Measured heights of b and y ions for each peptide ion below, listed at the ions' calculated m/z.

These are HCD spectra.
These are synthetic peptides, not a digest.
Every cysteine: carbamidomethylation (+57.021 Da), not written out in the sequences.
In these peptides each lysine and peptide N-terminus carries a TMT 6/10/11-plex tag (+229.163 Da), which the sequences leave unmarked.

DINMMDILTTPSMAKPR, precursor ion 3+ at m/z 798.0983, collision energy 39
949.432 ... 999 [b6]
1015.592 ... 639 [y7]
703.365 ... 350 [b4]
508.300 ... 320 [y7++]
572.324 ... 300 [b3]
1062.516 ... 240 [b7]
1217.687 ... 240 [y9]
345.197 ... 170 [b1]
1116.640 ... 130 [y8]
458.281 ... 100 [b2]
834.405 ... 100 [b5]
1330.771 ... 100 [y10]
558.823 ... 90 [y8++]
609.347 ... 80 [y9++]
272.172 ... 70 [y2]
722.431 ... 70 [y11++]
918.539 ... 70 [y6]
1175.600 ... 70 [b8]
665.889 ... 60 [y10++]
700.467 ... 50 [y4]
831.507 ... 40 [y5]
175.119 ... 30 [y1]
629.430 ... 20 [y3]
779.945 ... 20 [y12++]

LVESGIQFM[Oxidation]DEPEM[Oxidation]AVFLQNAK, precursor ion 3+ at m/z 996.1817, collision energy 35
376.276 ... 999 [y1]
956.561 ... 889 [b7]
949.567 ... 839 [y6]
561.356 ... 769 [y3]
343.254 ... 749 [b1]
715.419 ... 699 [b5]
828.503 ... 699 [b6]
689.414 ... 659 [y4]
802.498 ... 539 [y5]
447.313 ... 440 [y2]
571.365 ... 310 [b3]
1494.735 ... 300 [b11]
442.323 ... 260 [b2]
1048.635 ... 240 [y7]
658.397 ... 210 [b4]
1103.630 ... 210 [b8]
1250.665 ... 170 [b9]
1119.672 ... 160 [y8]
1365.692 ... 110 [b10]
746.905 ... 80 [y11++]

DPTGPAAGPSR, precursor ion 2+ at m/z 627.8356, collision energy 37
910.474 ... 999 [y10]
345.197 ... 639 [b1]
175.119 ... 120 [y1]
600.319 ... 90 [b4]
712.374 ... 90 [y8]
839.446 ... 90 [b7]
896.468 ... 80 [b8]
768.409 ... 70 [b6]
543.298 ... 50 [b3]
1080.552 ... 50 [b10]
416.225 ... 40 [y4]
655.352 ... 40 [y7]
487.262 ... 30 [y5]
813.421 ... 30 [y9]

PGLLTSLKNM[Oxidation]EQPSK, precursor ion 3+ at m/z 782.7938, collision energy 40
560.361 ... 999 [y3]
376.276 ... 480 [y1]
497.328 ... 400 [b3]
798.492 ... 320 [b6]
610.413 ... 250 [b4]
384.244 ... 220 [b2]
691.942 ... 180 [b9++]
688.419 ... 160 [y4]
634.921 ... 150 [b8++]
711.460 ... 140 [b5]
463.308 ... 120 [y2]
817.462 ... 120 [y5]
894.010 ... 120 [b12++]
911.576 ... 90 [b7]
818.461 ... 70 [y10++]
829.981 ... 20 [b11++]
1078.540 ... 20 [y7]
1971.099 ... 20 [b14]

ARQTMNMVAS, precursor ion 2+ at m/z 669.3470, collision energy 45
466.253 ... 999 [b6++]
931.498 ... 280 [b6]
409.231 ... 120 [b5++]
531.773 ... 90 [b7++]
301.207 ... 60 [b1]
177.087 ... 50 [y2]
457.308 ... 50 [b2]
817.455 ... 50 [b5]
106.050 ... 40 [y1]
686.415 ... 30 [b4]
1062.539 ... 30 [b7]
581.307 ... 10 [b8++]

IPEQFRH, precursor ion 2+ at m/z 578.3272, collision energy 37
813.400 ... 999 [y6]
343.254 ... 939 [b1]
500.793 ... 330 [b6++]
156.077 ... 300 [y1]
569.350 ... 240 [b3]
697.408 ... 220 [b4]
587.305 ... 140 [y4]
844.477 ... 130 [b5]
312.178 ... 40 [y2]
407.204 ... 40 [y6++]
294.156 ... 30 [y4++]
459.246 ... 30 [y3]
716.347 ... 20 [y5]

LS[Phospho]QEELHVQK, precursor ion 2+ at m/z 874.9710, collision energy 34
504.334 ... 999 [y2]
376.276 ... 969 [y1]
603.403 ... 749 [y3]
740.462 ... 549 [y4]
343.254 ... 519 [b1]
853.546 ... 280 [y5]
982.588 ... 160 [y6]
1239.689 ... 110 [y8]
896.396 ... 100 [b5]
1111.631 ... 100 [y7]
1009.480 ... 80 [b6]

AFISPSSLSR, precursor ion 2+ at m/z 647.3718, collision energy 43
448.276 ... 999 [b2]
301.207 ... 929 [b1]
648.392 ... 869 [b4]
175.119 ... 759 [y1]
561.360 ... 689 [b3]
646.352 ... 340 [y6]
733.384 ... 320 [y7]
993.536 ... 300 [y9]
846.468 ... 260 [y8]
919.509 ... 200 [b7]
832.477 ... 170 [b6]
262.151 ... 130 [y2]
462.267 ... 110 [y4]
367.196 ... 100 [y7++]
375.235 ... 80 [y3]
549.299 ... 60 [y5]
1032.593 ... 30 [b8]
745.445 ... 20 [b5]